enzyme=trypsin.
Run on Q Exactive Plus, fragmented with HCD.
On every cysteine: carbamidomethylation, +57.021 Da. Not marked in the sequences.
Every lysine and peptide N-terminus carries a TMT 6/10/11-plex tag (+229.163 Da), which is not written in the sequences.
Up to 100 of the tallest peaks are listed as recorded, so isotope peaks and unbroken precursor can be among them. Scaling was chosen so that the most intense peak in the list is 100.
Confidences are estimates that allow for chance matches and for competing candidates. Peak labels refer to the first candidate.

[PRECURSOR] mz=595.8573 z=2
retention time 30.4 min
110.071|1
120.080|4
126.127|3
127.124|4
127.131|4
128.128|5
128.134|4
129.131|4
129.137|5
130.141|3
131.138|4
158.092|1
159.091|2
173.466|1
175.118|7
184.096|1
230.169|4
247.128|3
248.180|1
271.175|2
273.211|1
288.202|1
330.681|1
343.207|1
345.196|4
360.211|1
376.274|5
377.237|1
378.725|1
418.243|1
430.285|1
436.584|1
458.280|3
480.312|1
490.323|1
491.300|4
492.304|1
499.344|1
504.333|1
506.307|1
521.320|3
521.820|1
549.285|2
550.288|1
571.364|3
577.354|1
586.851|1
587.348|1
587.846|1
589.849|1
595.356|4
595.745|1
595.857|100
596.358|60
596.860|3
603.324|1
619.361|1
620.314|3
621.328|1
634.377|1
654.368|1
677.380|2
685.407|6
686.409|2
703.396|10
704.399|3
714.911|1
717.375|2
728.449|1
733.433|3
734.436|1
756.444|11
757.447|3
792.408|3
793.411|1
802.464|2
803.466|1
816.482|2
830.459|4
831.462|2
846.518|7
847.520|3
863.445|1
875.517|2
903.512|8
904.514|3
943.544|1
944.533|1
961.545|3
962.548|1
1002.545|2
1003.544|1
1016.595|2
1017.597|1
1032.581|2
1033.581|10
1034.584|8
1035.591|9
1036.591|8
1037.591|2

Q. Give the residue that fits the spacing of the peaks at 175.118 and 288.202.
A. The match is leucine or isoleucine (L/I): gap 113.084, residue mass 113.084.

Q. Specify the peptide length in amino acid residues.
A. 8 residues in total.

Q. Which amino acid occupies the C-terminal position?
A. Arginine [R].

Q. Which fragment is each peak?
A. 120.08 (immonium F), 126.13 (reporter ion), 127.12 (reporter ion), 127.13 (reporter ion), 128.13 (reporter ion), 128.13 (reporter ion), 129.13 (reporter ion), 129.14 (reporter ion), 130.14 (reporter ion), 131.14 (reporter ion), 158.09 (y1-NH3), 175.12 (y1), 230.17 (intact tag), 271.18 (y2-NH3), 288.20 (y2), 345.20 (b1), 418.24 (y3-NH3), 430.29 (a2), 458.28 (b2), 506.31 (y4), 571.36 (b3), 586.85 (prec-H2O 2+), 587.35 (prec-NH3 2+), 587.85 (prec-NH3 2+ isotope), 595.86 (prec 2+), 596.36 (prec 2+ isotope), 596.86 (prec 2+ 2nd isotope), 603.32 (y5-NH3), 685.41 (b4), 686.41 (b4 isotope), 728.45 (a5), 733.43 (y6), 734.44 (y6 isotope), 756.44 (b5), 757.45 (b5 isotope), 846.52 (y7), 847.52 (y7 isotope), 875.52 (a6), 903.51 (b6), 904.51 (b6 isotope), 1016.60 (b7), 1017.60 (b7 isotope)

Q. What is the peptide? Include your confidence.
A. DIINAFIR
Estimated confidence: secure

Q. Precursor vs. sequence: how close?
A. The mass error is -1.8 ppm, as the calculated m/z is 595.8584.